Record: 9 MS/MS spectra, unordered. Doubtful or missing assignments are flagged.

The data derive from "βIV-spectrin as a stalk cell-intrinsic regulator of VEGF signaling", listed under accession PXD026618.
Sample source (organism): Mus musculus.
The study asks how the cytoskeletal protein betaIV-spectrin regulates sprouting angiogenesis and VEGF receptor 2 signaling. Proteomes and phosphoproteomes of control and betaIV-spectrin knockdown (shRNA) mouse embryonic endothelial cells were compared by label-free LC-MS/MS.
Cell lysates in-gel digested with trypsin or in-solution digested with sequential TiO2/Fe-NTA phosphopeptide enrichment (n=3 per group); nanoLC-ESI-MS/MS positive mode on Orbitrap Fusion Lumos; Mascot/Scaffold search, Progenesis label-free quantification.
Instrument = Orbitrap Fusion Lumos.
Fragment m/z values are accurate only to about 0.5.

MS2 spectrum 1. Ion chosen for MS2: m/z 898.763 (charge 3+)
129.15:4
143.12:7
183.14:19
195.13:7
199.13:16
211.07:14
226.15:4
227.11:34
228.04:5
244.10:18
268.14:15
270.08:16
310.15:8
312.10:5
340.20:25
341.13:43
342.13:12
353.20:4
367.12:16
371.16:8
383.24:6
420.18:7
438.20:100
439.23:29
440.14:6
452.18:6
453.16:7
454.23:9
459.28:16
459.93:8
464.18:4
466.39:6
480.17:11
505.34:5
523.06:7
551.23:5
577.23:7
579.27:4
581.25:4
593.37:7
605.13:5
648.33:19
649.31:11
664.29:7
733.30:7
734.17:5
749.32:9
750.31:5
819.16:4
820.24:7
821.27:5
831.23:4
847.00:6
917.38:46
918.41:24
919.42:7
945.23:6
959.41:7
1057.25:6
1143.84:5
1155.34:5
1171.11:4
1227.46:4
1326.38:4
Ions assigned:
mz,ion
143.12,a2
226.15,y2-H2O
227.11,y2-NH3
244.10,y2
268.14,b3
341.13,y3
353.20,a4
367.12,b8-H3PO4 2+
420.18,y4-H2O
438.20,y4
439.23,y4 isotope
459.28,y9 2+
551.23,y5
648.33,y6
733.30,b8-H3PO4
831.23,b8
917.38,y9
918.41,y9 isotope
1227.46,b12-H3PO4
Likeliest peptide: GIPLPT(+79.97)GDTS(+79.97)PEPELLPGDPLPPPK
Chance of being right: 55%
Alternatives: GIPLPTGDT(+79.97)S(+79.97)PEPELLPGDPLPPPK (35%); GIPLPT(+79.97)GDT(+79.97)SPEPELLPGDPLPPPK (5%)
The site of the modification is ambiguous.
Protein's organism: Mus musculus

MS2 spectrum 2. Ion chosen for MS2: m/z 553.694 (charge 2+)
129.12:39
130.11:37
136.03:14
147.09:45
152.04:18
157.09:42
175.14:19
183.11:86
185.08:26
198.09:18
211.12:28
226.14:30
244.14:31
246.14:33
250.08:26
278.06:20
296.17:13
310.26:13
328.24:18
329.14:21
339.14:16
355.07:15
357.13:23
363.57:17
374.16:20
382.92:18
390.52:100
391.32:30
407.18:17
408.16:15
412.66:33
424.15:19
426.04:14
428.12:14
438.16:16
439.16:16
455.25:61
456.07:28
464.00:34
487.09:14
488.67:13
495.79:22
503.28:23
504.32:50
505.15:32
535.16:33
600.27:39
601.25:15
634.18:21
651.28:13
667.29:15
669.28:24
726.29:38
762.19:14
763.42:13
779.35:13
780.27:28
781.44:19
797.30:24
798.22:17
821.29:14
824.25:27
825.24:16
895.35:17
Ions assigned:
mz,ion
129.12,y1-H2O
147.09,y1
157.09,a2
185.08,b2
226.14,y2-H2O
244.14,y2
412.66,y8-H3PO4 2+
428.12,y4-H3PO4
504.32,precursor-H3PO4 2+
600.27,y6-H3PO4
601.25,y6-H3PO4 isotope
824.25,y8-H3PO4
825.24,y8-H3PO4 isotope
895.35,y9-H3PO4
Likeliest peptide: LAGS(+79.97)GDDS(+79.97)PK
Chance of being right: 99%
Matched intensity: 26%; Protein's organism: Mus musculus

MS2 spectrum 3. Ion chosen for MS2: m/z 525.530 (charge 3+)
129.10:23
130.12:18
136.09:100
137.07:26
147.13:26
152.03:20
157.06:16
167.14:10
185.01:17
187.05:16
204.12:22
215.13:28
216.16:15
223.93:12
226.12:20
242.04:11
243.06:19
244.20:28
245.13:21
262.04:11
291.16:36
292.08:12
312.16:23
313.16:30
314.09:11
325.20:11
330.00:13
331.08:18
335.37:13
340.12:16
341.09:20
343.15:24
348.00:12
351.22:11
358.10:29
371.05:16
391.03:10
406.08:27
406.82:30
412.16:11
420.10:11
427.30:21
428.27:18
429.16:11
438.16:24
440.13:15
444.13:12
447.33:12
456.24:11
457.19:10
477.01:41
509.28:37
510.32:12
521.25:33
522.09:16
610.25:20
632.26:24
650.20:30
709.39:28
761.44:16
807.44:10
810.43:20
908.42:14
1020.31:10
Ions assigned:
mz,ion
129.10,y1-H2O
147.13,y1
187.05,y2-NH3
204.12,y2
215.13,a2
243.06,b2
291.16,y3
340.12,b3-H2O
358.10,b3
406.08,y4
521.25,y5
522.09,y5 isotope
632.26,y6-H2O
650.20,y6
Likeliest peptide: IEDVGS(+79.97)DEEDDSGK
Chance of being right: 99%
Matched intensity: 27%; Protein's organism: Mus musculus

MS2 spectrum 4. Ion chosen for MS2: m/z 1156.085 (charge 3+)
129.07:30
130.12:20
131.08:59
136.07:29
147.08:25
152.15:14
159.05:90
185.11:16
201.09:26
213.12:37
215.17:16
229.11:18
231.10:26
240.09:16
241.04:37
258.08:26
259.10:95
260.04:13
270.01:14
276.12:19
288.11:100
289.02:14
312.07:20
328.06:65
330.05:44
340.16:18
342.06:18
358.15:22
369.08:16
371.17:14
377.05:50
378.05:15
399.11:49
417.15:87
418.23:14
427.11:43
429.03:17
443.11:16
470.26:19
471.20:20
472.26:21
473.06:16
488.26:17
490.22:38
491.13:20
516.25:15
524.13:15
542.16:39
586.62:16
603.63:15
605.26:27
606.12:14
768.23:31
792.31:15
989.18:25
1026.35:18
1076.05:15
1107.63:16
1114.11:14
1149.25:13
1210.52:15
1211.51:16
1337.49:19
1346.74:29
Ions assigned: none
Likeliest peptide: no reliable match

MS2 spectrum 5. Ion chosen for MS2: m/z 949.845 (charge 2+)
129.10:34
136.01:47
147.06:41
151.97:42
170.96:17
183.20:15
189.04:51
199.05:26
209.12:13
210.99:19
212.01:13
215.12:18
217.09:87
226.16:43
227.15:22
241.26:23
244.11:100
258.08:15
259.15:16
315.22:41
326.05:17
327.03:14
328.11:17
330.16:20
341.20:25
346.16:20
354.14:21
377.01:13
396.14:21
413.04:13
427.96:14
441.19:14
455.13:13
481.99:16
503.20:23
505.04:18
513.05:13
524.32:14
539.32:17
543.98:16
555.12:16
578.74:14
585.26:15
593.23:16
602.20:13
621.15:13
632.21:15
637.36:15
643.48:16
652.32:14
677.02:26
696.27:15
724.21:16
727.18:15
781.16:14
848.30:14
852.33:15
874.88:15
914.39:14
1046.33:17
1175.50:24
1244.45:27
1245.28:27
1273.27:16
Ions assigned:
mz,ion
129.10,y1-H2O
147.06,y1
189.04,a2
199.05,b2-H2O
217.09,b2
226.16,y2-H2O
244.11,y2
315.22,y3
328.11,b3-H2O
346.16,b3
441.19,b4-H2O
503.20,y5
632.21,y6
637.36,y11 2+
727.18,a6
848.30,y8
1175.50,y11-H3PO4
Likeliest peptide: SEEIS(+79.97)ES(+79.97)ESEETSAPK
Chance of being right: 75%
Alternatives: SEEIS(+79.97)ESES(+79.97)EETSAPK (15%); S(+79.97)EEISES(+79.97)ESEETSAPK (5%)
The site of the modification is ambiguous.
Protein's organism: Mus musculus

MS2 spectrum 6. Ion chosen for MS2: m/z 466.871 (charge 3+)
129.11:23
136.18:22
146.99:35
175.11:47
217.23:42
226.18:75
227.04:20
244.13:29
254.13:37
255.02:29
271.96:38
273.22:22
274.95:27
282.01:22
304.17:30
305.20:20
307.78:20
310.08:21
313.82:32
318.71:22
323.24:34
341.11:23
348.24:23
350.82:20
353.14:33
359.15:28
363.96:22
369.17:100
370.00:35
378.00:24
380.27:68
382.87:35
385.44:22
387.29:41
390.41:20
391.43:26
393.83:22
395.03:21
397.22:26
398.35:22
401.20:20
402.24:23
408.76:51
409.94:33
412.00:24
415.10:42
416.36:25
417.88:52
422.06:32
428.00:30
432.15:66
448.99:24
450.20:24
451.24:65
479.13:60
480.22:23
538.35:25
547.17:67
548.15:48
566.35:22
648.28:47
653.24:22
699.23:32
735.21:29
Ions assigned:
mz,ion
129.11,a1
175.11,y1
226.18,a2
254.13,b2
304.17,y2
432.15,y3
547.17,y4
648.28,y5
735.21,y6
Likeliest peptide: RPGSVS(+79.97)STDQER
Chance of being right: 55%
Alternatives: RPGSVSS(+79.97)TDQER (30%); RPGS(+79.97)VSSTDQER (10%)
The site of the modification is ambiguous.
Protein's organism: Mus musculus

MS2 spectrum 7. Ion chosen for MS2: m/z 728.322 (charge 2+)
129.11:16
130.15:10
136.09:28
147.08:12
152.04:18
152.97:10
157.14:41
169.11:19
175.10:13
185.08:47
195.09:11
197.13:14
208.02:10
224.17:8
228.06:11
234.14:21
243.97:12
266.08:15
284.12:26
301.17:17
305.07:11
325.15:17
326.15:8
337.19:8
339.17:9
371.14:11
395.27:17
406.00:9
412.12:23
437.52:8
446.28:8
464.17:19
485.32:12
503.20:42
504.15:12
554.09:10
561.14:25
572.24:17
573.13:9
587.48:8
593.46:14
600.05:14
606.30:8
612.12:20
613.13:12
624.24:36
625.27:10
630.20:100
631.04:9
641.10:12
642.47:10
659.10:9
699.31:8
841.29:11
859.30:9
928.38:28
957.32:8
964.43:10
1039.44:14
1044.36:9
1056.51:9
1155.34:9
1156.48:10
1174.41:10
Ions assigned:
mz,ion
129.11,y1-H2O
147.08,y1
157.14,a2
185.08,b2
234.14,y2
266.08,b3-H2O
284.12,b3
305.07,y3
412.12,b4
503.20,y5
504.15,y5 isotope
572.24,y6-H3PO4
587.48,y12-H3PO4 2+
699.31,b7
859.30,y9-H3PO4
957.32,y9
1044.36,y10
Likeliest peptide: SPVQSAESS(+79.97)PTASK
Chance of being right: 85%
Alternatives: SPVQSAES(+79.97)SPTASK (15%)
The site of the modification is ambiguous.
Matched intensity: 32%; Protein's organism: Mus musculus

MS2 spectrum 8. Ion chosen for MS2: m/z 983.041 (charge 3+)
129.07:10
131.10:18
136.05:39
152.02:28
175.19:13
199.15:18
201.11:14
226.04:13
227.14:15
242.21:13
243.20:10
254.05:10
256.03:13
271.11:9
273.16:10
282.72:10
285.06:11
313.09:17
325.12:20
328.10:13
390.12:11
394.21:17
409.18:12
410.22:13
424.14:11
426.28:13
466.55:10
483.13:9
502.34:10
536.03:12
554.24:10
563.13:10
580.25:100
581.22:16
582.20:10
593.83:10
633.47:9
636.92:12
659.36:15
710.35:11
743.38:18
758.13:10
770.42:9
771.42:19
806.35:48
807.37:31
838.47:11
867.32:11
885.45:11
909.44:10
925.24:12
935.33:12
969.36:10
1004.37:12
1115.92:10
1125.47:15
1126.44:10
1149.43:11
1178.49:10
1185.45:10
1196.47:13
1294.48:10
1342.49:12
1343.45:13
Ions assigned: none
Likeliest peptide: unidentified

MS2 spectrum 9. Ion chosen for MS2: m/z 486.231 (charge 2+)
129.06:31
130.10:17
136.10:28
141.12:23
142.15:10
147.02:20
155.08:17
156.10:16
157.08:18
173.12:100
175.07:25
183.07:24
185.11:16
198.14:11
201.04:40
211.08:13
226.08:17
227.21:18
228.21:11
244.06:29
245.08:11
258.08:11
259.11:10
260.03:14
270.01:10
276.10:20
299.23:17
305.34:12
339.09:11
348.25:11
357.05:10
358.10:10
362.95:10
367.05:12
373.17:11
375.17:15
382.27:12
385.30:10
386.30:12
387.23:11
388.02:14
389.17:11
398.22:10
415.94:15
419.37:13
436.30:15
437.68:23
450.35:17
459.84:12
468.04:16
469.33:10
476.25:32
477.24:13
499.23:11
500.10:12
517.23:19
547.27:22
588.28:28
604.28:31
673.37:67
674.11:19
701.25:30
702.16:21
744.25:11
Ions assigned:
mz,ion
157.08,y1-H2O
173.12,a2
175.07,y1
183.07,b2-H2O
201.04,b2
258.08,y2-H2O
270.01,b3-H3PO4
276.10,y2
375.17,y3
386.30,y7 2+
398.22,b5-H3PO4
476.25,y4
499.23,b6-H3PO4
547.27,y5
604.28,y6
673.37,y7-H3PO4
Likeliest peptide: SLS(+79.97)GATVTR
Chance of being right: 95%
Matched intensity: 37%; Protein's organism: Mus musculus